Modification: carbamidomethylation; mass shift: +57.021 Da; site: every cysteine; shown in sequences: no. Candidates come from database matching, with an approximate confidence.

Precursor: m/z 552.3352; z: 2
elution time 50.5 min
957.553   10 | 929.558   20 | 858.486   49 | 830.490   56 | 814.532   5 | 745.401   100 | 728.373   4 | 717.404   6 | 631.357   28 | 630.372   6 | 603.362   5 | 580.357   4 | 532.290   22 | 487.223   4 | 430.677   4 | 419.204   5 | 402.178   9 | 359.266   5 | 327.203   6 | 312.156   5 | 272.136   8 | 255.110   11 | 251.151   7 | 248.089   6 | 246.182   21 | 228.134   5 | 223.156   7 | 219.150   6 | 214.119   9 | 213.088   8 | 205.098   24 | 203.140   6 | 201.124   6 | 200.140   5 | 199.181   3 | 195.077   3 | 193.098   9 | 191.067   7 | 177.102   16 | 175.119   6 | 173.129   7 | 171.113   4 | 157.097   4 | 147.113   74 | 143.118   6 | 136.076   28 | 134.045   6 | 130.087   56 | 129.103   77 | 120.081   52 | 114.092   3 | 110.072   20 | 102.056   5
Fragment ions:
m/z 120.08: imm(F)
m/z 129.10: y1-H2O
m/z 130.09: y1-NH3
m/z 147.11: y1
m/z 200.14: int NL-CO
m/z 214.12: int VN
m/z 228.13: int NL
m/z 246.18: y2
m/z 255.11: b2-NH3
m/z 272.14: b2
m/z 327.20: int LVN
m/z 359.27: y3
m/z 402.18: b3-NH3
m/z 419.20: b3
m/z 532.29: b4
m/z 603.36: a5
m/z 631.36: b5
m/z 717.40: a6
m/z 728.37: b6-NH3
m/z 745.40: b6
m/z 830.49: a7
m/z 858.49: b7
m/z 929.56: a8
m/z 957.55: b8
Proposed peptide: DRFLVNLVK
Reliability: confident, 99%
PTMs: none
Formula: C51H86N14O13
Explained intensity: 74%
Backbone bonds with an ion: 7 of 8
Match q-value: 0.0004
Protein: Afamin (AFM, F7B3I5)
Species: Equus caballus
Measured neutral mass: 1102.656 Da

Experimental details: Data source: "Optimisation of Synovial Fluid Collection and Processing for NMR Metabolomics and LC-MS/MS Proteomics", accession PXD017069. Taxonomy: Equus caballus. Hyaluronidase treatment, centrifugation and filtration; optional ProteoMiner enrichment; RapiGest, DTT/iodoacetamide, optional Lys-C then trypsin digestion; nanoLC C18 (30-90 min gradient) on Q Exactive HF, positive-mode data-dependent top-10 HCD. Experimental condition: material: synovial fluid; digestion: Lys-C then trypsin. Cleaved with trypsin.